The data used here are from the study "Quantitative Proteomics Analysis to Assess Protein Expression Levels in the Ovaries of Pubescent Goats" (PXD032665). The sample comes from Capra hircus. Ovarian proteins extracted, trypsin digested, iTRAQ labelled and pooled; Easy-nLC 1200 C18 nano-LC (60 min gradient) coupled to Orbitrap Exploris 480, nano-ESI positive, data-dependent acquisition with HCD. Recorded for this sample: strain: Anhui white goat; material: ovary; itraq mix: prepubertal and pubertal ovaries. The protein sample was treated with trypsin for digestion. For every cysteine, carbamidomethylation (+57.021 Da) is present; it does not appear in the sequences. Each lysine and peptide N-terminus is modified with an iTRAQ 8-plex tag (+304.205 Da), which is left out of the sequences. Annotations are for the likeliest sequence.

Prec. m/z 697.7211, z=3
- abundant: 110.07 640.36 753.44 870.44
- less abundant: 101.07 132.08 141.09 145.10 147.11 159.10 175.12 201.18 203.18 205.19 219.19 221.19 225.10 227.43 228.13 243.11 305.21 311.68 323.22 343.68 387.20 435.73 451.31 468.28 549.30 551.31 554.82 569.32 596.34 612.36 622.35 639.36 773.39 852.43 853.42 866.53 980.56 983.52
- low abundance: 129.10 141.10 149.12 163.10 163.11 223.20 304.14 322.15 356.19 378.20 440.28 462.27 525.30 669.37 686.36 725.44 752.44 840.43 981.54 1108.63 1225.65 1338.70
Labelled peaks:
y1 +R	175.12
y4 +TSV	462.27
y5 +S	549.30
y6 +H	686.36
y6(2+)	343.68
y7 +S	773.39
y7(2+)	387.20
y8 +P	870.44
y8(2+)	435.73
y9 +I	983.52
y11 +NQ	1225.65
y12 +L	1338.70
b1 +Y	468.28
b2 +T	569.32
b3 +A	640.36
b4 +I	753.44
b5 +L	866.53
b6 +N	980.56
b7 +Q	1108.63
y7-H2O(2+)	378.20
y8-H2O	852.43
y8-NH3	853.42
b2-H2O	551.31
b3-H2O	622.35
a1	440.28
a3	612.36
SH internal	225.10
LN internal	228.13
NQ internal	243.11
PSH-H2O internal	304.14
PSH internal	322.15
LNQ internal	356.19
imm(Q)	101.07
imm(H)	110.07
Sequence: YTAILNQIPSHSTSVR [99%]
Elemental formula: C85[13C]7H151N26[15N]O28
Precursor error: -0.6 ppm
Cleavages seen: 13 of 15
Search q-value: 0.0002
Precursor neutral mass: 2090.141 Da
Order not fixed by the main ion series: T13-V15